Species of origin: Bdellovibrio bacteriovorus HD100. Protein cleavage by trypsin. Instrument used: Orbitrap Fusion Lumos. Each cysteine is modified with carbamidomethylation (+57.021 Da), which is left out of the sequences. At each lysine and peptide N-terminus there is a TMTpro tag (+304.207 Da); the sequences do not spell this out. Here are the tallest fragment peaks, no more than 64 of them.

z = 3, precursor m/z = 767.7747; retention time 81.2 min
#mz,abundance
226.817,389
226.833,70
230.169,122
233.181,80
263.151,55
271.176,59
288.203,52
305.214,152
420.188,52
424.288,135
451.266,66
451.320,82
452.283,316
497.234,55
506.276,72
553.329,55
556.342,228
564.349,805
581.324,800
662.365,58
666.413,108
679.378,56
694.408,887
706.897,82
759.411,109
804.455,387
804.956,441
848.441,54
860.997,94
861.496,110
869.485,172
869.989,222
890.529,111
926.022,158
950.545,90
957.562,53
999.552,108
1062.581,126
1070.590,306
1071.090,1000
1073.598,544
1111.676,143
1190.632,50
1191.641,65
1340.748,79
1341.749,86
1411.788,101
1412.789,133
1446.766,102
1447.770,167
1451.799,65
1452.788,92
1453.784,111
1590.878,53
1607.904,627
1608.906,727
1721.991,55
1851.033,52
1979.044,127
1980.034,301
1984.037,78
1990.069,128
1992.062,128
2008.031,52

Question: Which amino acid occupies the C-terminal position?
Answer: R = arginine.

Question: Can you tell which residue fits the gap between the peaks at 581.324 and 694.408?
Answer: The spacing comes out at 113.084. That corresponds to leucine or isoleucine (L/I), residue mass 113.084.

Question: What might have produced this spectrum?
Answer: FEIPVANDKDLYLR (confidence 99%)

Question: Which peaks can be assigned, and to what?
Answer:
m/z 288.203: y2 +LR
m/z 451.266: y3 +Y
m/z 564.349: y4 +L
m/z 679.378: y5 +D
m/z 1111.676: y6 +K
m/z 556.342: y6++
m/z 1340.748: y8 +ND
m/z 1411.788: y9 +A
m/z 1607.904: y11 +PV
m/z 804.455: y11++
m/z 860.997: y12++ +I
m/z 452.283: b1 +F
m/z 581.324: b2 +E
m/z 694.408: b3 +I
m/z 890.529: b5 +PV
m/z 1190.632: b8 +AND
m/z 869.485: b10++ +KD
m/z 1851.033: b11 +L
m/z 926.022: b11++
m/z 271.176: y2-NH3
m/z 662.365: y8-NH3++
m/z 1590.878: y11-NH3
m/z 424.288: a1
m/z 553.329: a2
m/z 666.413: a3
m/z 497.234: internal PVAND
m/z 305.214: cleaved tag
m/z 804.956: y11++ iso1
m/z 861.496: y12++ iso1
m/z 869.989: b10++ iso1
m/z 1191.641: b8 iso1
m/z 1341.749: y8 iso1
m/z 1412.789: y9 iso1
m/z 1608.906: y11 iso1

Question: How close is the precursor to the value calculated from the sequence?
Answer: Since the calculated m/z is 767.7748, the error works out to -0.1 ppm.

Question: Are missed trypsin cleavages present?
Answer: 1: after K9.

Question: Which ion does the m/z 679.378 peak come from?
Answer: Ion: y5. m/z: 679.378. Corresponds to the last 5 residues (DLYLR), charge 1+.